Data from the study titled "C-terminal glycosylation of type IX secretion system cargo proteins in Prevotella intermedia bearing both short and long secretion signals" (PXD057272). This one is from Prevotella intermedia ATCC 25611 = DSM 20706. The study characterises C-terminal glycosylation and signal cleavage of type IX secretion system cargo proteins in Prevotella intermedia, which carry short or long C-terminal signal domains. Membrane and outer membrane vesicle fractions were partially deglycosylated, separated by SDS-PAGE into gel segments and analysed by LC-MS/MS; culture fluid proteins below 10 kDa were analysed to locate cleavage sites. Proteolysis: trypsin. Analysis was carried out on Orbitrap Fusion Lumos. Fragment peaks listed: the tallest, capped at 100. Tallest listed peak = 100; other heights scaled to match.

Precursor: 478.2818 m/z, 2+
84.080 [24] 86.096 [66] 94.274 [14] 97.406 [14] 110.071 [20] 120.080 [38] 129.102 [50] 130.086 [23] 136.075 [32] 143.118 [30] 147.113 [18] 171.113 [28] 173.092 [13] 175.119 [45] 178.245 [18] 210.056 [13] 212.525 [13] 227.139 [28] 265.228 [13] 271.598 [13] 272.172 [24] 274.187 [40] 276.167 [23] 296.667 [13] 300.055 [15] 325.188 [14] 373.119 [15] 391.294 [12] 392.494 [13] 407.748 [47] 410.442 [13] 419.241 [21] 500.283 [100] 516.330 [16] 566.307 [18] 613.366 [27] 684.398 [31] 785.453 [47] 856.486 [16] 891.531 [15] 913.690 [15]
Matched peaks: y(1) 175.119, y(2) 274.187, y(4) 500.283, y(5) 613.366, y(6) 684.398, y(7) 785.453, y(8) 856.486, b(2) 171.113, b(4)-H2O 325.188, a(2) 143.118, int. AT 173.092, Imm-L/I 86.096
Hits:
- VATAIPEVR: 0.99
Modifications: none
Chemical formula: C42H74N12O13
Monoisotopic mass: 954.5498 Da
Precursor error: -0.8 ppm
Cleavages seen: 7 of 8
Protein's organism: Prevotella intermedia
Stretches of unproven order: P6-E7